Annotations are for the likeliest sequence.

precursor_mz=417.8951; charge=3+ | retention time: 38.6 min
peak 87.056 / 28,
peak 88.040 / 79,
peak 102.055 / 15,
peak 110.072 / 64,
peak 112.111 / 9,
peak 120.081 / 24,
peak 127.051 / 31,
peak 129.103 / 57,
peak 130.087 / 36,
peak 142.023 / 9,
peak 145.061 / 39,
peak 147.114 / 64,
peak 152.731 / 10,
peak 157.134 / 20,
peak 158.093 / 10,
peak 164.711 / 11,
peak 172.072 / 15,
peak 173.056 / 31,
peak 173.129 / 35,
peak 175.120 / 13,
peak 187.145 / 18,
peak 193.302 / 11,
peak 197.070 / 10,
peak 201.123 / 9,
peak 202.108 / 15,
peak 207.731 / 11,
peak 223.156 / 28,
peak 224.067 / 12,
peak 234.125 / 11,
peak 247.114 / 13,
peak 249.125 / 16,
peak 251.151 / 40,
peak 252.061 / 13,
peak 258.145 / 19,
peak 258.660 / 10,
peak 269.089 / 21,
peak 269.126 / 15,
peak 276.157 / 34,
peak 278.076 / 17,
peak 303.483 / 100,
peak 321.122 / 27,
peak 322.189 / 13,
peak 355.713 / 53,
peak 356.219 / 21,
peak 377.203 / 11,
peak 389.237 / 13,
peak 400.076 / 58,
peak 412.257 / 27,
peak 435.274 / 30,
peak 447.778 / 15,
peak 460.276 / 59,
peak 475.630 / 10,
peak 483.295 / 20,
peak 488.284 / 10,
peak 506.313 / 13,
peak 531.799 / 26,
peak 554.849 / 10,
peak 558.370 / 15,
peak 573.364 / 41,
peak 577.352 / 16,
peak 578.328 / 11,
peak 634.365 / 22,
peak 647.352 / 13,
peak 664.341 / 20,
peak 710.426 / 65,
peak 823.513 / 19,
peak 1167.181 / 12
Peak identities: 147.114 y_1 +K | 276.157 y_2 +E | 389.237 y_3 +I | 460.276 y_4 +A | 573.364 y_5 +I | 710.426 y_6 +H | 355.713 y_6++ | 823.513 y_7 +L | 412.257 y_7++ | 447.778 y_8++ +A | 483.295 y_9++ +A | 173.056 b_2 +DG | 129.103 y_1-H2O | 130.087 y_1-NH3 | 258.145 y_2-H2O | 531.799 y_10-NH3++ | 269.089 b_3-H2O | 88.040 a_1 | 145.061 a_2 | 172.072 internal GN | 223.156 internal LH-CO | 251.151 internal LH | 322.189 internal ALH | 435.274 internal ALHI | 87.056 immonium N | 102.055 immonium E | 110.072 immonium H
Rank 1: DGNAALHIAIEK [99%]
Elemental formula: C54H90N16O18 | Theoretical neutral mass: 1250.6619 Da | Precursor error: +1.3 ppm | Matched intensity: 57% | Bond coverage: 10 of 11 | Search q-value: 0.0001 | Neutral mass: 1250.663 Da | Residues whose order the peaks leave open: D1-G2

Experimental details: The specimen is from Drosophila melanogaster. Experimental condition: material: cultured cells; medium: Schneider's Drosophila medium; time: 48 h. Proteins were subjected to digestion with trypsin. Measured on Q Exactive HF (HCD).